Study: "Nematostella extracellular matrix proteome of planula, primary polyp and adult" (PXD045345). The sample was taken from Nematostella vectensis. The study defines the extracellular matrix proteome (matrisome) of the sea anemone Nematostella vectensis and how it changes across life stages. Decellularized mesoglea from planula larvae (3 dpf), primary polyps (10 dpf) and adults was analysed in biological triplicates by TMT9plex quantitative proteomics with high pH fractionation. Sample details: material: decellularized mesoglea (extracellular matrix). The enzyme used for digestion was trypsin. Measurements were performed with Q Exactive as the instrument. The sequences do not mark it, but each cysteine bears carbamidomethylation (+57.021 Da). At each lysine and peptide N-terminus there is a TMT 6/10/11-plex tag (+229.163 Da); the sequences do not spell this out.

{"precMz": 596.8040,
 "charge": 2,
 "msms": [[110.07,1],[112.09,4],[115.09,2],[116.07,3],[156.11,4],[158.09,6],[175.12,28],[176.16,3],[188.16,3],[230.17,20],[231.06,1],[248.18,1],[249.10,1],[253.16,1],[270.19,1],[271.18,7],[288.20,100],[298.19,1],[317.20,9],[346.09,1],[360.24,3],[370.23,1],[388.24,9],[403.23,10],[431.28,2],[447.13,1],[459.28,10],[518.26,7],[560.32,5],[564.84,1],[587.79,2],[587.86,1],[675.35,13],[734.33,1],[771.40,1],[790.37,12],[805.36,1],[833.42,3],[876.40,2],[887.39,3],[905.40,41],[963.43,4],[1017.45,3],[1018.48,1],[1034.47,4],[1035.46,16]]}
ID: SAATDDDLR, probability 99%
Modifications: only the fixed ones
Precursor mass error: +0.0 ppm
Explained intensity: 85%
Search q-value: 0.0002
Source protein: VWFA domain-containing protein (NEMVEDRAFT_v1g207953, A7S7E3)
Taxon: Nematostella vectensis
Order taken from the database: none
Matched peaks: 288.20 -> y2 | 905.40 -> b7 | 175.12 -> y1 | 230.17 -> whole tag | 675.35 -> b5 | 790.37 -> b6 | 459.28 -> b3 | 403.23 -> y3 | 388.24 -> b2 | 317.20 -> b1 | 518.26 -> y4 | 271.18 -> y2-NH3 | 158.09 -> y1-NH3 | 560.32 -> b4 | 112.09 -> immonium R-NH3 | 360.24 -> a2 | 887.39 -> b7-H2O | 876.40 -> y8 | 587.79 -> prec-H2O²⁺ | 431.28 -> a3 | 805.36 -> y7 | 1018.48 -> b8 | 270.19 -> y2-H2O | 231.06 -> DD internal | 734.33 -> y6 | 447.13 -> TDDD internal | 346.09 -> DDD internal | 370.23 -> b2-H2O